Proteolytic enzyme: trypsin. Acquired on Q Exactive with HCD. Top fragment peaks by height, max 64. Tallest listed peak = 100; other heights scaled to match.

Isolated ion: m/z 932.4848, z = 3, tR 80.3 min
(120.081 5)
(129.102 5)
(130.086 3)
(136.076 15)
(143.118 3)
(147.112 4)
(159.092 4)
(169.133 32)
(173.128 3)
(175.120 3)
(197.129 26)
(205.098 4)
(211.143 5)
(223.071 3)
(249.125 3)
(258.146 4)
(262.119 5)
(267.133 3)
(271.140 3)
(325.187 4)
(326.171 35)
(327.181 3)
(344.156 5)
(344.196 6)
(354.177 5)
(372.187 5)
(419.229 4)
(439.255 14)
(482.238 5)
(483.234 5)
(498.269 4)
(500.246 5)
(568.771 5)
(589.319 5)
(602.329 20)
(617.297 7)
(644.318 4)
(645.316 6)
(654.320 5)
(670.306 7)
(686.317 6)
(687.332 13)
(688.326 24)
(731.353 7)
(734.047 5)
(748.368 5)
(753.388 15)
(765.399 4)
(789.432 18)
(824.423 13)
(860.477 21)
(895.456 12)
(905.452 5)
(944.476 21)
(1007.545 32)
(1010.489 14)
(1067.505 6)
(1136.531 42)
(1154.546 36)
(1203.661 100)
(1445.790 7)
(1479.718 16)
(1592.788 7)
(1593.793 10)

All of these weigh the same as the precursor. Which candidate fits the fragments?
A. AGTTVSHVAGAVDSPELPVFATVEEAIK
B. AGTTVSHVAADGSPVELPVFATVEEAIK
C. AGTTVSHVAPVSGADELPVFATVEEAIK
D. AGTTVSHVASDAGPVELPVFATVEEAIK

Chosen: B (AGTTVSHVAADGSPVELPVFATVEEAIK).

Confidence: very high, 99%
Assigned peaks:
y11: 1203.661
b13-H2O: 1136.531
b13: 1154.546
PVE internal: 326.171
PV-CO internal: 169.133
y9: 1007.545
PV internal: 197.129
y8: 860.477
y11++: 602.329
y7: 789.432
b16: 1479.718
b8: 753.388
PVEL internal: 439.255
b11: 1010.489
b9: 824.423
b10: 895.456
b17 13C: 1593.793
b16-H2O++: 731.353
y13: 1445.790
b14-H2O++: 617.297
b17: 1592.788
PVF internal: 344.196
b12: 1067.505
imm F: 120.081
y1-H2O: 129.102
b7: 654.320
b13-H2O++: 568.771
LP internal: 211.143
y5: 589.319
VFAT internal: 419.229
y1: 147.112
y1-NH3: 130.086